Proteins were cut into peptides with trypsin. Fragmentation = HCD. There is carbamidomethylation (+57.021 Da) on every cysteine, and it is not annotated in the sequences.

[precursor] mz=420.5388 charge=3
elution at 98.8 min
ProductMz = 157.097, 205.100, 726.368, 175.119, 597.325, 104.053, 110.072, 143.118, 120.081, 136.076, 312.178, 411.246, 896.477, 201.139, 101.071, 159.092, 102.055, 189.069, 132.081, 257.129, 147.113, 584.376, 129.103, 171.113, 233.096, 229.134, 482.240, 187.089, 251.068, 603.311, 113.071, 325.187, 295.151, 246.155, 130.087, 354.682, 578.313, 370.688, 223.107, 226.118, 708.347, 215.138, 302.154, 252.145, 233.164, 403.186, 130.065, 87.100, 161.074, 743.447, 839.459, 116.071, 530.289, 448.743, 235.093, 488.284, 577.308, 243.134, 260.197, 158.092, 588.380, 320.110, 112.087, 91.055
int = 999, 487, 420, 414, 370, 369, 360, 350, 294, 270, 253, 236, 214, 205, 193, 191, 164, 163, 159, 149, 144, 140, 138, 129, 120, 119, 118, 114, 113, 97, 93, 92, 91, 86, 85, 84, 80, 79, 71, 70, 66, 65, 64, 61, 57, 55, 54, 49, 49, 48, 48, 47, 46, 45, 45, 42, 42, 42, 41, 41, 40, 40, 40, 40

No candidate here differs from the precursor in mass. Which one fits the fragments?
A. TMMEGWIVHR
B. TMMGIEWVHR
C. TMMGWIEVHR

Select B (TMMGIEWVHR). In terms of matched b and y ions, the counts are 6 for A, 9 for B and 7 for C.

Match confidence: confident
Annotation: {"y1": 175.119, "y2": 312.178, "y3": 411.246, "y4": 597.325, "y5": 726.368, "y6": 839.459, "y7": 896.477, "y7++": 448.743, "b2": 233.096, "y1-NH3": 158.092, "y2-NH3": 295.151, "y5-H2O++": 354.682, "a2": 205.100, "internal GI-CO": 143.118, "internal MG-CO": 161.074, "internal GI": 171.113, "internal MG": 189.069, "internal IE-CO": 215.138, "internal IE": 243.134, "internal MGI": 302.154, "internal MMG": 320.110, "imm(E)": 102.055, "imm(M)": 104.053, "imm(H)": 110.072, "imm(R-NH3)": 112.087, "imm(W)": 159.092}